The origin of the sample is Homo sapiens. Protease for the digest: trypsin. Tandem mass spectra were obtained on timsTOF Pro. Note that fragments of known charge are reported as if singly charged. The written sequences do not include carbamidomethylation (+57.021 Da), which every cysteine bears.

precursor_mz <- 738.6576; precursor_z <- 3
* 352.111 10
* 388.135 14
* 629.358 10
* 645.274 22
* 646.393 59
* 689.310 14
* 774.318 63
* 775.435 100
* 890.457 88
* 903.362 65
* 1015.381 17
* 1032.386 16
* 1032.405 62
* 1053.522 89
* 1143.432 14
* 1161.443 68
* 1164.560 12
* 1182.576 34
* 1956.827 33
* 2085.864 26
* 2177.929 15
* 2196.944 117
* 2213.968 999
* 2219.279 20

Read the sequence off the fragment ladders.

The precursor sits at m/z 738.6576 with charge 3+, so the neutral mass is 2212.951 Da.

y series | from C-terminus | start H2O + H+ (19.018):
y(n) 646.393: +627.375 = a gap that this step does not resolve
y(n) 775.435: +129.042 = E
y(n) 890.457: +115.022 = D
y(n) 1053.522: +163.065 = Y
y(n) 1182.576: +129.054 = E
y(n) 1956.827: +774.251 = a gap that this step does not resolve
y(n) 2085.864: +129.037 = E
Remaining mass between the last y ion and MH+: 128.09 = K

Reading the b ions from the N-terminus, with a proton (1.007) as the start:
b(n) 645.274: +644.267 = a gap that this step does not resolve
b(n) 774.318: +129.044 = E
b(n) 903.362: +129.044 = E
b(n) 1032.405: +129.043 = E
b(n) 1161.443: +129.038 = E

b 645.274 plus y 1956.827 differs from the neutral mass plus two protons by 387.14 = a gap that this step does not resolve

Combined: KE(387.14 Da)EEEEYDE(627.375 Da). These steps give only the mass of each gap.

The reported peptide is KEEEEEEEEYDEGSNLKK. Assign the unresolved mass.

Gap 387.14 -> EEE (387.128)
Gap 627.375 -> GSNLKK (627.370)
Its calculated mass is 2212.950 Da, and the precursor gives 2212.951.

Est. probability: 99%
Assignments: {"388.135": "EEE internal", "629.358": "y6-NH3", "645.274": "b5", "646.393": "y6", "774.318": "b6", "775.435": "y7", "890.457": "y8", "903.362": "b7", "1015.381": "b8-NH3", "1032.405": "b8", "1053.522": "y9", "1143.432": "b9-H2O", "1161.443": "b9", "1164.560": "y10-H2O", "1182.576": "y10", "1956.827": "y16", "2085.864": "y17", "2213.968": "precursor"}